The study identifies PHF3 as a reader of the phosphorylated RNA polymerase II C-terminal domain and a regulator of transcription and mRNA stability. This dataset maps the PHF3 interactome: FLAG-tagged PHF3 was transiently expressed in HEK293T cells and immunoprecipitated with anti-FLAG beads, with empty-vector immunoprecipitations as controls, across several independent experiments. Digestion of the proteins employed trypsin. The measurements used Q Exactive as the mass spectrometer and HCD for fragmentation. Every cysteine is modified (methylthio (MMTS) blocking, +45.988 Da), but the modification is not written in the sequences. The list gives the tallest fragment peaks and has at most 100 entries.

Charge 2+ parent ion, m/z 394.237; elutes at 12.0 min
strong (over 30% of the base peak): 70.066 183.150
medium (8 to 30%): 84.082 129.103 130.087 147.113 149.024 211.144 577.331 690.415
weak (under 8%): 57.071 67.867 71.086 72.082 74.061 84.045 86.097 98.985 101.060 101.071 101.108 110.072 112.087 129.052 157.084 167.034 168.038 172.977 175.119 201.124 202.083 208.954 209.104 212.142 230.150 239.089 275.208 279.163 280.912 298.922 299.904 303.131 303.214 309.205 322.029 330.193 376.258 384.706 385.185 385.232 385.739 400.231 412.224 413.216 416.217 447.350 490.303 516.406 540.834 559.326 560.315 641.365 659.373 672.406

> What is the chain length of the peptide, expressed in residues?
Length: 7 residues.

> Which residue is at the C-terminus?
The residue is lysine (K).

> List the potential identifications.
PLSNTKK
Conf.: very strong

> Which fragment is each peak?
imm. P: 70.07
imm. T: 74.06
imm. K-NH3: 84.08
imm. L/I: 86.10
imm. K: 101.11
y(1)-H2O: 129.10
y(1)-NH3: 130.09
y(1): 147.11
a(2): 183.15
internal LS: 201.12
internal SN: 202.08
b(2): 211.14
internal TK: 230.15
y(2): 275.21
internal SNT: 303.13
y(3): 376.26
precursor-H2O(2+): 385.23
b(4): 412.22
internal LSNT: 416.22
y(4): 490.30
y(5)-H2O: 559.33
y(5): 577.33
b(6): 641.37
y(6)-H2O: 672.41
y(6): 690.42

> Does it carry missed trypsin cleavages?
1 (after K6).

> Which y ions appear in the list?
y1, y2, y3, y4, y5 and y6.

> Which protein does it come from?
PHD finger protein 3 (PHF3, Q92576), residues 154 to 160.